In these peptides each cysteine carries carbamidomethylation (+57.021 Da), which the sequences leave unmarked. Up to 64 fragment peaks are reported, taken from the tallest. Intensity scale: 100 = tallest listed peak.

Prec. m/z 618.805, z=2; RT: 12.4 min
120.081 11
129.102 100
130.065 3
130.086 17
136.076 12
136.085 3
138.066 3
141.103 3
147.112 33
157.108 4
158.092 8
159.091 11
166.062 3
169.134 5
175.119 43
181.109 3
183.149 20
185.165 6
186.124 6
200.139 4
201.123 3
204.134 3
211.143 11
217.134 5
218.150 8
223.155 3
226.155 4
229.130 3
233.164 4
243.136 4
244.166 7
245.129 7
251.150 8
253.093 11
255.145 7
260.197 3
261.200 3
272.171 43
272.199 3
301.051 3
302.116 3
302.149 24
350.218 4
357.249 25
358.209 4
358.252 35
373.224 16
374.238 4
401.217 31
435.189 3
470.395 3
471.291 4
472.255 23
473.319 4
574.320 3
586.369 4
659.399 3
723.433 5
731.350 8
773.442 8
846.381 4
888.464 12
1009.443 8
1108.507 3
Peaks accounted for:
| m/z | ion |
|---|---|
| 175.119 | y1 +R |
| 272.171 | y2 +P |
| 401.217 | y3 +E |
| 472.255 | y4 +A |
| 302.149 | y5^2 +M |
| 731.350 | y6 +Q |
| 846.381 | y7 +D |
| 1009.443 | y8 +Y |
| 1108.507 | y9 +V |
| 157.108 | y1-H2O |
| 158.092 | y1-NH3 |
| 255.145 | y2-NH3 |
| 211.143 | b2-NH3 |
| 373.224 | b3-H2O |
| 136.076 | Imm-Y |
Candidate sequences: {"KVYDQMAEPR": 0.99}
Calculated monoisotopic mass: 1235.5969 Da | Explained intensity: 36% | Cleavages seen: 9 of 9 | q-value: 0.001 | Precursor neutral mass: 1235.595 Da

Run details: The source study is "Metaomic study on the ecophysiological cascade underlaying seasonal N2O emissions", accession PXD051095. Cleavage enzyme: trypsin. How were the spectra acquired? On Q Exactive Plus, using HCD.